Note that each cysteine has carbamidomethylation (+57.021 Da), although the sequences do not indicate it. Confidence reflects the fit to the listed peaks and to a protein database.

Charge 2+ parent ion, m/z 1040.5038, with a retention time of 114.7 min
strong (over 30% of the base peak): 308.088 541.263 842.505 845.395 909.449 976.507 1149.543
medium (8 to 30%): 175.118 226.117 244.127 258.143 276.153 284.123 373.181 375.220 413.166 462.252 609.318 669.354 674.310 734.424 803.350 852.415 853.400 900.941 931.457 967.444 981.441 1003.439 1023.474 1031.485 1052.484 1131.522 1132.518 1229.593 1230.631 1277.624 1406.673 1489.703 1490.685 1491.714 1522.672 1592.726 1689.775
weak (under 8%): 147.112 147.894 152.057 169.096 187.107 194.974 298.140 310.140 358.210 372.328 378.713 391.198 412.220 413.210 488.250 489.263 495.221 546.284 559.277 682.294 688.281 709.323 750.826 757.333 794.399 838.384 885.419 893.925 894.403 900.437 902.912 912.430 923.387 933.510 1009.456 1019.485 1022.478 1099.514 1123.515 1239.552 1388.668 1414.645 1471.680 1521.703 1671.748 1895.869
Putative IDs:
- FDKPADEKPAEGGEFSVEK, 90%
Modified residues: none
Chemical formula: C92H138N22O33
Calculated monoisotopic mass: 2078.9797 Da
Intensity explained: 59%
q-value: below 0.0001
Protein: SERPINE1 mRNA-binding protein 1 isoform X1 (serbp1a, F1Q5Q3)
Observed mass: 2078.993 Da
Fragment annotation:
| m/z | ion |
|---|---|
| 147.11 | y1 +K |
| 276.15 | y2 +E |
| 375.22 | y3 +V |
| 462.25 | y4 +S |
| 609.32 | y5 +F |
| 852.42 | y8 +GGE |
| 981.44 | y9 +E |
| 1052.48 | y10 +A |
| 1149.54 | y11 +P |
| 1277.62 | y12 +K |
| 1406.67 | y13 +E |
| 1521.70 | y14 +D |
| 1592.73 | y15 +A |
| 1689.78 | y16 +P |
| 845.40 | y16 2+ |
| 909.45 | y17 2+ +K |
| 391.20 | b3 +FDK |
| 488.25 | b4 +P |
| 559.28 | b5 +A |
| 674.31 | b6 +D |
| 803.35 | b7 +E |
| 931.46 | b8 +K |
| 1099.51 | b10 +PA |
| 1471.68 | b14 |
| 853.40 | b16 2+ +FS |
| 902.91 | b17 2+ +V |
| 967.44 | b18 2+ +E |
| 258.14 | y2-H2O |
| 1131.52 | y11-H2O |
| 1132.52 | y11-NH3 |
| 1388.67 | y13-H2O |
| 1671.75 | y16-H2O |
| 900.44 | y17-H2O 2+ |
| 900.94 | y17-NH3 2+ |
| 373.18 | b3-H2O |
| 541.26 | b10-H2O 2+ |
| 893.93 | b17-H2O 2+ |
| 894.40 | b17-NH3 2+ |
| 1031.49 | parent-H2O 2+ |
| 169.10 | int(PA) |
| 187.11 | int(SV) |
| 244.13 | int(DK) |
| 284.12 | int(PAD) |
| 298.14 | int(PAE) |
| 412.22 | int(DKPA) |
| 413.17 | int(PADE) |

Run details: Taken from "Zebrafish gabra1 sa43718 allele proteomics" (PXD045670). Sample from Danio rerio. Sample details: material: whole brain homogenate. Proteins were subjected to digestion with trypsin. The instrument in this experiment was Q Exactive.